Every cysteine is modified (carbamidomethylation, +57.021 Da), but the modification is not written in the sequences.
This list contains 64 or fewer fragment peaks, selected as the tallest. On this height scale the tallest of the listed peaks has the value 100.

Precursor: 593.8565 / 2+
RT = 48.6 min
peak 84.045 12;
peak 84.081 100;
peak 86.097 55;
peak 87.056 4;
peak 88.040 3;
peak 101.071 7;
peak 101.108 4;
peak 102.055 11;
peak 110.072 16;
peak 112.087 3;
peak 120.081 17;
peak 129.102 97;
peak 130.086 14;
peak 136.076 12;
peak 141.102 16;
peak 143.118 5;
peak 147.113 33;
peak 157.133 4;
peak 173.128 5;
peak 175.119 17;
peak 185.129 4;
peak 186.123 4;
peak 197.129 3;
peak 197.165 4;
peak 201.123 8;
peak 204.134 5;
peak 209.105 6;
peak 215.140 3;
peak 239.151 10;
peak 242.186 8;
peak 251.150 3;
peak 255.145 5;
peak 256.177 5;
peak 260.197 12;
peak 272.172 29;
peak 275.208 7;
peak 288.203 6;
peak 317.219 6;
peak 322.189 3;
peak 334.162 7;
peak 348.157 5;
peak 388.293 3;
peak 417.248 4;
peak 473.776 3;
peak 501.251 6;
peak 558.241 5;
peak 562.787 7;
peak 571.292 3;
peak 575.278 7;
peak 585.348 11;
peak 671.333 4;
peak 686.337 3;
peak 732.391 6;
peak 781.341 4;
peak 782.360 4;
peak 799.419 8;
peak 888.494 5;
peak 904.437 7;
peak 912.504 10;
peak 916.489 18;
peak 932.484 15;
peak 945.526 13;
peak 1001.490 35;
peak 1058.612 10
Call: KLDEEALLKK
Probability: 99%
Alternative assignments: none close
Mass error: +1.3 ppm | Backbone bonds with an ion: 6 of 9 | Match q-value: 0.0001 | Protein match: U4/U6.U5 tri-snRNP-associated protein 1 (SART1, O43290) | Position in protein: 749-758 | Measured neutral mass: 1185.698 Da | Order not fixed by the main ion series: D3-A6
Ions assigned: {"84.081": "immonium K-NH3", "129.102": "y(1)-H2O", "86.097": "immonium L/I", "147.113": "y(1)", "130.086": "y(1)-NH3", "945.526": "y(8)", "84.045": "immonium E-H2O", "585.348": "prec-NH3++", "102.055": "immonium E", "1058.612": "y(9)", "912.504": "b(8)", "799.419": "b(7)", "242.186": "b(2)", "275.208": "y(2)", "101.108": "a(1)", "388.293": "y(3)", "686.337": "b(6)", "88.040": "immonium D"}

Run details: Source organism: Homo sapiens. Whole cell lysates pulled down with anti-Flag affinity gel; eluates run on SDS-PAGE, Coomassie-stained, all bands excised and in-gel digested; LC-MS/MS on Q Exactive HF; proteins searched against human UniProt at 1% FDR. Conditions of this sample: material: cells; extract: anti-Flag immunoprecipitation. Cleavage enzyme: trypsin. Instrument: Q Exactive HF; fragmentation: HCD.